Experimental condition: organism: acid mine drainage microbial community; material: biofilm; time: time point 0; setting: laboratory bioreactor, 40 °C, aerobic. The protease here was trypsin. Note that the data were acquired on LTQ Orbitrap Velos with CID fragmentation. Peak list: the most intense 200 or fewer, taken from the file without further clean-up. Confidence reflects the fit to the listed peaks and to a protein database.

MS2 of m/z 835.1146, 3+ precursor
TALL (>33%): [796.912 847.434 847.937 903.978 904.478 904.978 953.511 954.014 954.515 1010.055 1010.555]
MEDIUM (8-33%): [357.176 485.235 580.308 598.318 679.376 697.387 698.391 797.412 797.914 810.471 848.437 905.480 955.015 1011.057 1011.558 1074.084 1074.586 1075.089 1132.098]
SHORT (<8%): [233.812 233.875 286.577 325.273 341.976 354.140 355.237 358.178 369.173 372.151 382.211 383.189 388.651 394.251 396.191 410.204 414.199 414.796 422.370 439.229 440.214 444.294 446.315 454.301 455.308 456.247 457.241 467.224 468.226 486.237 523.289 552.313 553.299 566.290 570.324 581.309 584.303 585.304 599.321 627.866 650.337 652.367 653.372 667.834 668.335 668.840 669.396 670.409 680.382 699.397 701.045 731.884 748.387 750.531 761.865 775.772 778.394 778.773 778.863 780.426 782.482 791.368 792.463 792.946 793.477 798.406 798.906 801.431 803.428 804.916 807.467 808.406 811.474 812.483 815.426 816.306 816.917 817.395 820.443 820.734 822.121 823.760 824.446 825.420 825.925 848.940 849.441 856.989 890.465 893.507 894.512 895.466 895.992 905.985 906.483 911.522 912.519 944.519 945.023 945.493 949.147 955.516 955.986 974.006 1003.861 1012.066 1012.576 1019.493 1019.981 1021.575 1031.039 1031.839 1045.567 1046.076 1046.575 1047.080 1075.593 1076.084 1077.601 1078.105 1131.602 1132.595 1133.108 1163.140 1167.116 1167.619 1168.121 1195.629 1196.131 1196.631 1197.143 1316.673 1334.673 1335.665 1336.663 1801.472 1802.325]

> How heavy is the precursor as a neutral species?
Neutral mass: 2502.322 Da; formula: (m/z − 1.00728) × 3.

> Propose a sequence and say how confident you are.
1. IGADGALVITPYYNRPTQEGLVR, probability 0.99

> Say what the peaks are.
444.294: y4
748.387: y12²⁺
796.912: y13²⁺
847.434: y14²⁺
903.978: y15²⁺
953.511: y16²⁺
1010.055: y17²⁺
1045.567: y18²⁺
1074.084: y19²⁺
1131.602: y20²⁺
1167.116: y21²⁺
1195.629: y22²⁺
357.176: b4
414.199: b5
485.235: b6
598.318: b7
697.387: b8
810.471: b9
911.522: b10
895.466: y15-NH3²⁺
396.191: b5-H2O
467.224: b6-H2O
580.308: b7-H2O
679.376: b8-H2O
792.463: b9-H2O
893.507: b10-H2O
1316.673: b13-H2O
457.241: a6
570.324: a7
669.396: a8
782.482: a9
358.178: b4 M+1
468.226: b6-H2O M+1
486.237: b6 M+1
581.309: b7-H2O M+1
599.321: b7 M+1
680.382: b8-H2O M+1
698.391: b8 M+1
699.397: b8 M+2
797.412: y13²⁺ M+1
797.914: y13²⁺ M+2
811.474: b9 M+1
812.483: b9 M+2
847.937: y14²⁺ M+1
848.437: y14²⁺ M+2
848.940: y14²⁺ M+3
894.512: b10-H2O M+1
904.478: y15²⁺ M+1
904.978: y15²⁺ M+2
905.480: y15²⁺ M+3
912.519: b10 M+1
954.014: y16²⁺ M+1
954.515: y16²⁺ M+2
955.015: y16²⁺ M+3
1010.555: y17²⁺ M+1
1011.057: y17²⁺ M+2
1011.558: y17²⁺ M+3
1046.076: y18²⁺ M+1
1046.575: y18²⁺ M+2
1047.080: y18²⁺ M+3
1074.586: y19²⁺ M+1
1075.089: y19²⁺ M+2
1075.593: y19²⁺ M+3
1132.098: y20²⁺ M+1
1132.595: y20²⁺ M+2
1167.619: y21²⁺ M+1
1168.121: y21²⁺ M+2
1196.131: y22²⁺ M+1
1196.631: y22²⁺ M+2
1197.143: y22²⁺ M+3

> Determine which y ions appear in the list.
y4, y12, y13, y14, y15, y16, y17, y18, y19, y20, y21 and y22.